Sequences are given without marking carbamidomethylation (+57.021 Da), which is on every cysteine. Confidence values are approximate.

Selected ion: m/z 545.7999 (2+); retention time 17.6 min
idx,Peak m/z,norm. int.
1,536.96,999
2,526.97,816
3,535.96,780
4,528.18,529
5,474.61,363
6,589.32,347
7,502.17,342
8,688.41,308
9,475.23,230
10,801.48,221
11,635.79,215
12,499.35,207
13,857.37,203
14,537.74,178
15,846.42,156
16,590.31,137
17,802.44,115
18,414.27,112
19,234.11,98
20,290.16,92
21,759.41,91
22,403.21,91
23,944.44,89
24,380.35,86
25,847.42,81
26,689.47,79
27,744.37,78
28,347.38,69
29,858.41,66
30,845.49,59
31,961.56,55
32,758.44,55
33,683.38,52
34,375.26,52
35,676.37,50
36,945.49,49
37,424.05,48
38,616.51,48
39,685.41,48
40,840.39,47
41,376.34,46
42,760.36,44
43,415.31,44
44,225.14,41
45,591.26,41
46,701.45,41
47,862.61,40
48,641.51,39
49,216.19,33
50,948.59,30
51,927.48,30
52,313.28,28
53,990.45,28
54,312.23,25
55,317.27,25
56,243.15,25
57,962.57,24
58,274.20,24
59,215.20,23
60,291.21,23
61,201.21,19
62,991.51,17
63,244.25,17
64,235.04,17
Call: ASMIVNQLSK
Est. probability: 0.99
Runners-up: none in contention
PTMs: none; Elemental formula: C46H83N13O15S; Error: +0.0 ppm; Bond coverage: 7 of 9; Observed mass: 1089.585 Da
Assigned peaks:
mz,ion
536.96,prec-H2O(2+)
589.32,y5
502.17,b5
688.41,y6
475.23,y4
801.48,y7
857.37,b8
590.31,y5 iso1
802.44,y7 iso1
234.11,y2
290.16,b3
403.21,b4
944.44,b9
689.47,y6 iso1
744.37,b7
858.41,b8 iso1
375.26,a4
945.49,b9 iso1
840.39,b8-NH3
216.19,y2-H2O
927.48,b9-NH3

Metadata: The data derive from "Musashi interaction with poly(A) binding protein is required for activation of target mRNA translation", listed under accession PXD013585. The analysed material came from Xenopus laevis. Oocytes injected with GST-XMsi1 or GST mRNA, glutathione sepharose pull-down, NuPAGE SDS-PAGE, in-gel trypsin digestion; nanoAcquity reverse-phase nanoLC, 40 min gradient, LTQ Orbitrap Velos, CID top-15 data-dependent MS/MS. Sample conditions: material: oocytes; extract: glutathione pull-down, in-gel tryptic digest. The protease used was trypsin. For these measurements the instrument was LTQ Orbitrap Velos. Low-resolution MS/MS; allow 0.5 m/z on fragment masses.